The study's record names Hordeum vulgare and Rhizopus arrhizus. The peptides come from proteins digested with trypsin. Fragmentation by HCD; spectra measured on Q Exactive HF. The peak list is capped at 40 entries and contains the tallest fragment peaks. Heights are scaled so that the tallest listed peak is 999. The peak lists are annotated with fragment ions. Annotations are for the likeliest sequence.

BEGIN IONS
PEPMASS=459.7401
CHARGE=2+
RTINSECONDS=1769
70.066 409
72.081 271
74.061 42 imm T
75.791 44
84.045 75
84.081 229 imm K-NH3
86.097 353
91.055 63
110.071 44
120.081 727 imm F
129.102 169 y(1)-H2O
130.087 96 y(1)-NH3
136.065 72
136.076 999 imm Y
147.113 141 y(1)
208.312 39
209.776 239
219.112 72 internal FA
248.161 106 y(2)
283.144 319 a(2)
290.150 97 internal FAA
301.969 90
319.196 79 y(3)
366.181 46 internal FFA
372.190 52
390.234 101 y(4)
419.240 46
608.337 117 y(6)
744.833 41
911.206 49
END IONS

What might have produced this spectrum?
{"YFFAAATK": "99%"}

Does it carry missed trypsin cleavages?
None.

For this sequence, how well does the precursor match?
The computed m/z is 459.7396; the error is therefore +1.0 ppm.

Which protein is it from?
hydroperoxide dehydratase (LOC123449257, F2CWX3, Hordeum vulgare), residues 250 to 257.